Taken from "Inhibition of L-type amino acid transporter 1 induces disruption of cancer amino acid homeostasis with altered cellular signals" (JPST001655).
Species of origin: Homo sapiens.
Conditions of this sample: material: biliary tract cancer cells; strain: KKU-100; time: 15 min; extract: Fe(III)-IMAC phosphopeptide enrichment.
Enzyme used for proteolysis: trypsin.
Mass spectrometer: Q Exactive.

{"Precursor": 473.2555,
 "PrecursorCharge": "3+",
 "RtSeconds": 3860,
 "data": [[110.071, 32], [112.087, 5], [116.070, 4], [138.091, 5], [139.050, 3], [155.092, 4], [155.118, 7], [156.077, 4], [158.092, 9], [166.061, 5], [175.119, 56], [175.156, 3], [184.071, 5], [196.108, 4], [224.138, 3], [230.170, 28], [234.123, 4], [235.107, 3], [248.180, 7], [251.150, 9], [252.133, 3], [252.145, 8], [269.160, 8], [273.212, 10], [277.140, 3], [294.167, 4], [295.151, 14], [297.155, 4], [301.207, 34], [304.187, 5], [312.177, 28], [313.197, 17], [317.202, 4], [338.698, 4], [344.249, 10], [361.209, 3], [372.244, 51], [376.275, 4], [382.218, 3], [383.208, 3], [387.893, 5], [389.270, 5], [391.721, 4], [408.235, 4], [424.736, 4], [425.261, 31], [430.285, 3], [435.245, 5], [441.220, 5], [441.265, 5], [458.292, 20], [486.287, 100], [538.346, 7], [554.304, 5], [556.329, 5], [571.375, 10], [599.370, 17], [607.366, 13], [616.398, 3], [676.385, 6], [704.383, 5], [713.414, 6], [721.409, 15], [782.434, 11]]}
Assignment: [TMT6plex]-AANLNS[Phospho]IIHR (99%)
Mods: a TMT 6/10/11-plex tag on the N-terminus and phosphorylation on S6
Chemical formula: C55[13C]4H102N18[15N]O19P
Calculated mass: 1416.7442 Da
Precursor mass error: +0.4 ppm
Intensity explained: 75%
Cleavages seen: 9 of 9
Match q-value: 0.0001
Protein: Homeobox protein cut-like 1 (CUX1, P39880)
Species: Homo sapiens
Observed mass: 1416.745 Da
Stretches of unproven order: none
Fragment ions: 110.071 -> Imm-H | 112.087 -> Imm-R-17 | 158.092 -> y(1)-17 | 175.119 -> y(1) | 230.170 -> intact tag | 251.150 -> int. IH | 273.212 -> a(1) | 294.167 -> y(2)-18 | 295.151 -> y(2)-17 | 301.207 -> b(1) | 304.187 -> y(5)-98(2+) | 312.177 -> y(2) | 344.249 -> a(2) | 361.209 -> y(6)-98(2+) | 372.244 -> b(2) | 408.235 -> y(3)-17 | 425.261 -> y(3) | 458.292 -> a(3) | 486.287 -> b(3) | 538.346 -> y(4) | 571.375 -> a(4) | 599.370 -> b(4) | 607.366 -> y(5)-98 | 713.414 -> b(5) | 721.409 -> y(6)-98 | 782.434 -> b(6)-98